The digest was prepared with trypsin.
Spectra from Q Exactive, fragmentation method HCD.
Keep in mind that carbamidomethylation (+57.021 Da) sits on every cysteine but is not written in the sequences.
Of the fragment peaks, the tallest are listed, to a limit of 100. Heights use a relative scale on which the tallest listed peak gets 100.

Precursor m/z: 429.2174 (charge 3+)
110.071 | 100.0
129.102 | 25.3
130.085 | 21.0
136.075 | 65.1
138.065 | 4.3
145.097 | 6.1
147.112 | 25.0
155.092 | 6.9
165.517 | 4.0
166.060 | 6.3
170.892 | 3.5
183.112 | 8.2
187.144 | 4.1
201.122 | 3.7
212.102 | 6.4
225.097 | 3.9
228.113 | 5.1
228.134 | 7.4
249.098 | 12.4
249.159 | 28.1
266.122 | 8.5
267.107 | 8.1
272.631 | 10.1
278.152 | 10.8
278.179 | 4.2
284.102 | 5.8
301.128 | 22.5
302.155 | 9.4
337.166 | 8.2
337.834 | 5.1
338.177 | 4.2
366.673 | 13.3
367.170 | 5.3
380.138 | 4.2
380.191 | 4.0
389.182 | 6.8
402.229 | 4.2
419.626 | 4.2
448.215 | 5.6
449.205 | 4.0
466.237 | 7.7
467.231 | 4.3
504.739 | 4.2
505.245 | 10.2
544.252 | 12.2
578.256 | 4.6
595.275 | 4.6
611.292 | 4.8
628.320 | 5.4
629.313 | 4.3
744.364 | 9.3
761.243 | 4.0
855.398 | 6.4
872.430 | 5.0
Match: LYHQSIHEMK
Confidence: 99%
Mods: none; Matched intensity: 75%; Observed mass: 1284.630 Da; Order not shown by the fragments: L1-Y2, H7-E8
Ions assigned: imm. H = 110.071, y(1)-H2O = 129.102, y(1)-NH3 = 130.085, imm. Y = 136.075, y(1) = 147.112, SI-H2O internal = 183.112, SI internal = 201.122, HE-H2O internal = 249.098, a(2) = 249.159, HQ internal = 266.122, HE internal = 267.107, y(4)^2+ = 272.631, y(2) = 278.152, YH internal = 301.128, y(8)^3+ = 337.166, IHE internal = 380.191, y(3)-H2O = 389.182, HQSI internal = 466.237, b(8)^2+ = 504.739, y(8)^2+ = 505.245, y(4) = 544.252, y(9)-NH3^2+ = 578.256, b(5)-H2O = 611.292, b(5) = 629.313, y(6) = 744.364, y(7)-NH3 = 855.398, y(7) = 872.430